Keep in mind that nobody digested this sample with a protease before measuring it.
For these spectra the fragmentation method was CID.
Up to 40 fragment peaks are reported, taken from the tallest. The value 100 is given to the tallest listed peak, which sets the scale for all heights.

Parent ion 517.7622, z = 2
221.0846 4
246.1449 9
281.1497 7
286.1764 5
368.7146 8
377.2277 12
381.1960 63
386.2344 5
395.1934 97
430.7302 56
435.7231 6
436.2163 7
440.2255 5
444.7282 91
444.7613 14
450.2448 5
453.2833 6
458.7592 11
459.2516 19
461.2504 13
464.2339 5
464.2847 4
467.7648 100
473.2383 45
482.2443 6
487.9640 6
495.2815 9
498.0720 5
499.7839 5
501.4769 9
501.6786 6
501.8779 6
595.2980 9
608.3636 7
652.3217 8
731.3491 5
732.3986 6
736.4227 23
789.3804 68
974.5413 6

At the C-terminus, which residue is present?
A, that is, alanine.

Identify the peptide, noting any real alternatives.
- FRYQGHVGA 0.99

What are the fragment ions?
246.14 → y3
395.19 → b6^2
435.72 → b7-18^2
436.22 → b7-17^2
440.23 → y5
444.73 → b7^2
464.23 → b8-18^2
473.24 → b8^2
595.30 → b4
652.32 → b5
731.35 → y7
789.38 → b6

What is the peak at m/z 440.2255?
The peak at m/z 440.2255 belongs to y5, i.e. the last 5 residues (GHVGA), charge 1+.

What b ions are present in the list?
b4, b5, b6, b7 and b8.

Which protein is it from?
Proteasome subunit beta type-10 (PSMB10, P40306), residues 127 to 135.

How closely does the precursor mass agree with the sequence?
The calculated m/z equals 517.7620; accordingly, the error equals +0.5 ppm.